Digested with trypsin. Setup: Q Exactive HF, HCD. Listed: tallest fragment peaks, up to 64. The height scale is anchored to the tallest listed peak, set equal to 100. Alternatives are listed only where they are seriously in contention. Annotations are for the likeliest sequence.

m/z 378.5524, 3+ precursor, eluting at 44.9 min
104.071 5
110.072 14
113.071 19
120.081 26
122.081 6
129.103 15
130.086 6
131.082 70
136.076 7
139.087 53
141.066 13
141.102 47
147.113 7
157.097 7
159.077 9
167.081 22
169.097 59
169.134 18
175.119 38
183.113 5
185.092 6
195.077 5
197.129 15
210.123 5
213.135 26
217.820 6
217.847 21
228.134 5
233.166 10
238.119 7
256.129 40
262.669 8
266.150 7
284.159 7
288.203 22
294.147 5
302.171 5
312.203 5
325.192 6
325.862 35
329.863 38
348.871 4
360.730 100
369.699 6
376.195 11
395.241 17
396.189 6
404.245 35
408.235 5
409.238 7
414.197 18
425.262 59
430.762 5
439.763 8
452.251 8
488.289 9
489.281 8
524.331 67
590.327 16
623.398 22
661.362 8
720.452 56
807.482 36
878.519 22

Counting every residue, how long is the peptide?
10 residues long.

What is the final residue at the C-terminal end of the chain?
Arginine, symbol R.

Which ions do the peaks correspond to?
175.119 y1+ +R; 288.203 y2+ +I; 425.262 y3+ +H; 213.135 y3++; 524.331 y4+ +V; 262.669 y4++; 623.398 y5+ +V; 312.203 y5++; 720.452 y6+ +P; 360.730 y6++; 807.482 y7+ +S; 404.245 y7++; 878.519 y8+ +A; 439.763 y8++; 488.289 y9++ +P; 325.862 y9+++; 159.077 b1+ +[+57.0215]-T; 256.129 b2+ +P; 414.197 b4+ +AS; 408.235 y3-NH3+; 395.241 y7-H2O++; 430.762 y8-H2O++; 238.119 b2-H2O+; 396.189 b4-H2O+; 131.082 a1+; 228.134 a2+; 141.102 int PA-CO; 157.097 int SP-CO; 167.081 int SP-H2O; 169.097 int PA; 169.134 int PV-CO; 185.092 int SP; 197.129 int PV; 266.150 int SPV-H2O; 284.159 int SPV; 452.251 int PASPV; 110.072 Imm-H

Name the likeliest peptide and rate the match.
[+57.0215]-TPASPVVHIR, 0.85